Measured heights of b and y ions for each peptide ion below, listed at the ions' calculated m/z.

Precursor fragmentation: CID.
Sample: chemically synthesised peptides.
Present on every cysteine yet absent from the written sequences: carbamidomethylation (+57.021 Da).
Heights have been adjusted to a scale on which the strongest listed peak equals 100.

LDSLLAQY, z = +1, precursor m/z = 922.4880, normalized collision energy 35
310.140 3 y2
316.150 4 b3
381.177 3 y3
429.234 11 b4
494.261 6 y4
542.318 19 b5
607.345 3 y5
613.356 47 b6
694.377 6 y6
741.414 100 b7

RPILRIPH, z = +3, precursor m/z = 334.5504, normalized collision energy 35
156.077 40 y1
183.610 3 y3^2
253.130 14 y2
254.161 7 b2
261.661 2 y4^2
318.719 37 b5^2
366.214 6 y3
367.245 16 b3
375.261 19 b6^2
423.271 15 y7^2
423.787 100 b7^2
480.329 6 b4
522.315 2 y4
635.399 4 y5
636.430 2 b5

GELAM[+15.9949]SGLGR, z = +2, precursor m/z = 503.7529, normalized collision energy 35
175.119 3 y1
187.071 12 b2
232.140 20 y2
300.155 22 b3
318.660 3 y6^2
345.224 10 y3
354.179 6 y7^2
371.193 17 b4
402.246 28 y4
410.721 100 y8^2
475.242 2 y9^2
489.278 42 y5
518.228 14 b5
605.260 10 b6
636.313 51 y6
662.281 3 b7
707.350 58 y7
775.365 15 b8
820.435 18 y8
832.387 3 b9

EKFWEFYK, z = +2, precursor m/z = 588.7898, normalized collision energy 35
258.145 4 b2
293.647 2 y4^2
310.176 10 y2
360.671 1 b5^2
405.213 15 b3
457.245 29 y3
460.221 5 y6^2
524.269 30 y7^2
720.335 8 b5
772.366 52 y5
867.404 2 b6
919.435 100 y6
1030.467 5 b7

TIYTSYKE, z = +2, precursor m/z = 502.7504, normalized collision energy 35
148.060 1 y1
215.139 26 b2
276.155 3 y2
378.202 5 b3
395.685 4 y6^2
429.224 3 b7^2
439.219 3 y3
479.250 3 b4
526.251 5 y4
627.298 13 y5
729.345 3 b6
790.362 100 y6
857.440 6 b7

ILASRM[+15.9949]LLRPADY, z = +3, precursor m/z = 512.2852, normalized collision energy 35
182.081 4 y1
227.175 10 b2
401.236 2 b7^2
457.778 1 b8^2
465.198 2 y4
497.755 3 y8^2
535.829 6 b9^2
575.805 1 y9^2
584.355 1 b10^2
619.322 5 y10^2
619.874 8 b11^2
621.299 2 y5
654.840 100 y11^2
677.387 22 b12^2
711.382 24 y12^2
734.383 1 y6

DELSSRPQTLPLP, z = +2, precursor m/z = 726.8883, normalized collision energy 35
326.207 22 y3
358.161 1 b3
439.292 6 y4
540.339 2 y5
564.288 15 b10^2
604.854 4 y11^2
612.815 26 b11^2
668.398 2 y6
669.375 100 y12^2
688.326 13 b6
765.451 9 y7
913.437 3 b8
921.552 2 y8
1008.584 2 y9
1014.485 9 b9
1095.616 4 y10
1127.569 83 b10
1337.742 16 y12

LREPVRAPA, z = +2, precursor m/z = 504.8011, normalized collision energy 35
187.108 24 y2
257.161 2 y5^2
258.145 7 y3
270.192 22 b2
305.687 2 y6^2
370.208 2 y7^2
376.232 100 b6^2
399.235 26 b3
411.751 34 b7^2
414.246 8 y4
448.259 17 y8^2
460.277 19 b8^2
496.288 46 b4
513.314 3 y5
595.356 15 b5
610.367 100 y6
739.410 60 y7
751.457 5 b6
822.494 3 b7

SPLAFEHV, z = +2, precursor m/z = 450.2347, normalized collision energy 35
185.092 29 b2
255.145 10 y2
298.176 37 b3
358.192 29 y6^2
369.213 41 b4
384.188 17 y3
391.695 32 b7^2
406.719 78 y7^2
516.282 7 b5
531.256 88 y4
602.293 100 y5
645.324 5 b6
715.377 56 y6
782.383 6 b7

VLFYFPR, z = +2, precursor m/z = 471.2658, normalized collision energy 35
213.160 27 b2
272.172 3 y2
360.228 9 b3
365.190 19 y5^2
419.240 14 y3
421.732 3 y6^2
523.292 5 b4
582.303 23 y4
670.360 2 b5
729.372 100 y5
842.456 2 y6

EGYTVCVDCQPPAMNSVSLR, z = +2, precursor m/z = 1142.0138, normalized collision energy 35
375.235 3 y3
474.303 1 y4
550.251 4 b5
561.336 5 y5
675.378 9 y6
680.329 1 y12^2
806.419 9 y7
809.350 5 b7
867.392 9 y15^2
877.456 5 y8
924.377 7 b8
967.450 4 y17^2
974.509 12 y9
1048.982 5 y18^2
1071.562 100 y10
1077.492 20 y19^2
1084.407 8 b9
1199.620 6 y11
1212.466 14 b10
1309.519 2 b11
1359.651 8 y12
1406.572 2 b12
1474.678 20 y13
1477.609 4 b13
1573.746 3 y14
1608.649 3 b14
1722.692 2 b15
1733.777 14 y15
1832.845 1 y16
1908.792 3 b17

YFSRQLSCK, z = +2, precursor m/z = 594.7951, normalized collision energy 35
307.143 39 y2
311.139 15 b2
341.669 1 b5^2
394.175 58 y3
396.213 4 y6^2
398.171 6 b3
439.729 31 y7^2
441.727 6 b7^2
507.260 16 y4
513.263 60 y8^2
521.742 6 b8^2
554.272 27 b4
635.318 9 y5
682.331 24 b5
791.419 10 y6
795.415 100 b6
878.451 79 y7
882.447 84 b7
1025.520 12 y8
1042.477 61 b8